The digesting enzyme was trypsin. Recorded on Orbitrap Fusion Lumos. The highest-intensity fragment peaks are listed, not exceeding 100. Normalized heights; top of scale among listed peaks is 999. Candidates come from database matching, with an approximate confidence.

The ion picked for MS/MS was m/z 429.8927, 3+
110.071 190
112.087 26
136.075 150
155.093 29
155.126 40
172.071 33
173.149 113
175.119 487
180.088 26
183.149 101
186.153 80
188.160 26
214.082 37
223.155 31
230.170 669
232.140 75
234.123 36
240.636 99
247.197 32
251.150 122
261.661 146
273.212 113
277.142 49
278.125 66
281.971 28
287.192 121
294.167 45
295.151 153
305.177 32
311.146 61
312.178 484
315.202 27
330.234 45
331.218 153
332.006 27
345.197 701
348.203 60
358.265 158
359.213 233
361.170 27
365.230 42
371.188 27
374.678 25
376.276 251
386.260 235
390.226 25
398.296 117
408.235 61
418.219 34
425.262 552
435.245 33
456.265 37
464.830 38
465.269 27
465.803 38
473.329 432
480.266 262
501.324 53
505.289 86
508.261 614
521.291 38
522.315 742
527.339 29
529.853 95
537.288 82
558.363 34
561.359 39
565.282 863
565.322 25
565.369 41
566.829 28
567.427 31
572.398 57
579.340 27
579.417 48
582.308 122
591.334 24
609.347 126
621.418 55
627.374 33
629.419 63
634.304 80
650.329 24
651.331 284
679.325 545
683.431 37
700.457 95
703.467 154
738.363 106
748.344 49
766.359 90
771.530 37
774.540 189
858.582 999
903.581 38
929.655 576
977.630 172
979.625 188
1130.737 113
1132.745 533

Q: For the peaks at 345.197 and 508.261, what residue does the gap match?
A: Here the gap is 163.064, a match for tyrosine (Y) with its residue mass of 163.063.

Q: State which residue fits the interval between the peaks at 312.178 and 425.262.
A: Gap: 113.084 | Match: leucine or isoleucine (L/I) | Residue mass: 113.084

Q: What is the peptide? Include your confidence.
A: [TMT6plex]-DYGNSPLHR (99%)

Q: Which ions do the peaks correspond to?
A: b3 565.282; y4 522.315; b1 345.197; whole tag 230.170; b2 508.261; y3 425.262; b4 679.325; y1 175.119; y2 312.178; a4 651.331; a2 480.266; imm(H) 110.071; y2-NH3 295.151; imm(Y) 136.075; y4²⁺ 261.661; y5 609.347; internal LH 251.150; a5 738.363; b5 766.359; y4-NH3 505.289; a3 537.288; y3-NH3 408.235; internal PLH 348.203; b5-H2O 748.344; y2-H2O 294.167; internal GN 172.071; y5²⁺ 305.177; internal LH-CO 223.155; imm(R-NH3) 112.087; y5-H2O 591.334

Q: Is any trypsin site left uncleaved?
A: The peptide contains none.

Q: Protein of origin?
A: Polypyrimidine tract-binding protein 1 (PTBP1, A0A8C0S8M8), residues 484 to 492.

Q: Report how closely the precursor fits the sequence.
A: The theoretical m/z is 429.8930, which gives an error of -0.6 ppm.

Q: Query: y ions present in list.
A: y1, y2, y3, y4 and y5.